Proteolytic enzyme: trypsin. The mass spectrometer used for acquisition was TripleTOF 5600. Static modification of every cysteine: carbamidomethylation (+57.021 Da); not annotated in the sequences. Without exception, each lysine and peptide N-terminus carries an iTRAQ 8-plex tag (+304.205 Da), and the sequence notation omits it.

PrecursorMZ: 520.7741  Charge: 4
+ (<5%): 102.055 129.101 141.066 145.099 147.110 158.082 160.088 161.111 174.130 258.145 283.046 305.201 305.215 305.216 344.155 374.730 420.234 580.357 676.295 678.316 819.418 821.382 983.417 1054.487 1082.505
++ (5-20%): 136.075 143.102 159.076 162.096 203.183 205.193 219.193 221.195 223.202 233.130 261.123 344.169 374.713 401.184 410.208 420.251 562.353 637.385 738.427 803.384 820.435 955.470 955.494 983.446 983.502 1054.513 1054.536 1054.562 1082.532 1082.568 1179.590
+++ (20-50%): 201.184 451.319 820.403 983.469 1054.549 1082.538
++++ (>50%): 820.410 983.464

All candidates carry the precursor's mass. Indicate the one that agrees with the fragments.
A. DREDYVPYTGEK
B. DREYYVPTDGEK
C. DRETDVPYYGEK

Final answer: A, DREDYVPYTGEK.

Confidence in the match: 0.99
Peak identities: b4 at 820.410, b6 at 1082.538, y1 at 451.319, b5 at 983.469, a6 at 1054.549, y3 at 637.385, imm. Y at 136.075, b7 at 1179.590, b4-NH3 at 803.384, a5 at 955.470, y2-H2O at 562.353, y4 at 738.427, b1 at 420.234, y2 at 580.357, imm. E at 102.055